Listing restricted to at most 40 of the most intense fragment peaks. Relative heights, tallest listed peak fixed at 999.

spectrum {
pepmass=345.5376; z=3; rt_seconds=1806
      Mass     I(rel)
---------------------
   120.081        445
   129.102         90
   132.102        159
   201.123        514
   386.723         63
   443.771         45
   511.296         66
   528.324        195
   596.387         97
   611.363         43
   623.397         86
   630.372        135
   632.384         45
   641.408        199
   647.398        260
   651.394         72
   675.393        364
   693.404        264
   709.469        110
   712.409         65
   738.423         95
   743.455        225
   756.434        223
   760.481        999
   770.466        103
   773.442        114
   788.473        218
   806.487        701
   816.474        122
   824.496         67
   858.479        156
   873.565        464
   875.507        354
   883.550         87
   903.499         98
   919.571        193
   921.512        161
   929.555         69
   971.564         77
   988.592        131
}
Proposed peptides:
1. DIKRKDFL 80%
2. IDKRFVGSL 20%
What each peak is for the leading candidate:
120.081 imm. F
132.102 y1
201.123 a2
528.324 int KRKD
623.397 b5-H2O
641.408 b5
738.423 b6-H2O
756.434 b6
788.473 y6-H2O
806.487 y6
875.507 a7
903.499 b7
919.571 y7

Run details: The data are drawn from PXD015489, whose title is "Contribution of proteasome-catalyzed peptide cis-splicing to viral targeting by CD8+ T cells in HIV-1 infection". This one is from Homo sapiens. Recorded for this sample: strain: C8166; material: T cell line cells; treatment: uninfected; extract: HLA class I-bound peptides (W6/32 immunoprecipitation). Digestion enzyme: none used. Which instrument? Orbitrap Fusion Lumos.